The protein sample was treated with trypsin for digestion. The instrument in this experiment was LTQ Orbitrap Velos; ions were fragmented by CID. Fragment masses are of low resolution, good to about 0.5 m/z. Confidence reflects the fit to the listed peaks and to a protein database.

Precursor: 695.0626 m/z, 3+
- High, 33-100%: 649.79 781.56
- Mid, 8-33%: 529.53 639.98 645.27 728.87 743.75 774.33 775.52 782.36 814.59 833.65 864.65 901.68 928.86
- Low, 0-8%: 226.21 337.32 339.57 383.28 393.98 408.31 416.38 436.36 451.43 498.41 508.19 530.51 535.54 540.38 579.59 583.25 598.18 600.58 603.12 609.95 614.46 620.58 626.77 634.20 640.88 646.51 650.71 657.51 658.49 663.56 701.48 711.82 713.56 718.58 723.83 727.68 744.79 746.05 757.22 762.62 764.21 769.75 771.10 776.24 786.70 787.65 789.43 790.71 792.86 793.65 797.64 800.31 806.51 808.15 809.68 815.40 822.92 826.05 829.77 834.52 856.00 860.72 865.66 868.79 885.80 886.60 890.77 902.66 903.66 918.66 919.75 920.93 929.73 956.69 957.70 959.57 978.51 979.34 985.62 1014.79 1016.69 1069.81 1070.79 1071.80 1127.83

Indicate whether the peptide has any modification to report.
None to report.

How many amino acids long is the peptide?
18 residues in total.

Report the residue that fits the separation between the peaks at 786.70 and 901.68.
The observed gap, 114.98, agrees with the residue mass of aspartate (D), 115.03.

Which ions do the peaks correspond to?
416.38 y_3, 529.53 y_4, 786.70 y_6, 901.68 y_7, 1014.79 y_8, 1127.83 y_9, 743.75 y_13++, 928.86 y_16++, 814.59 b_7, 956.69 b_9, 1069.81 b_10, 649.79 b_12++, 530.51 y_4 iso1, 815.40 b_7 iso1, 902.66 y_7 iso1, 957.70 b_9 iso1

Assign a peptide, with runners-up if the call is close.
1. KVEQLSEAALLDEKLQLR: 99%

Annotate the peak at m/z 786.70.
The ion at m/z 786.70 is y_6, corresponding to the last 6 residues (EKLQLR), charge 1+.

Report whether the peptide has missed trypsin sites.
2, namely after K1 and K14.

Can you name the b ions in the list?
b7, b9, b10 and b12.

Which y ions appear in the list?
y3, y4, y6, y7, y8, y9, y13 and y16.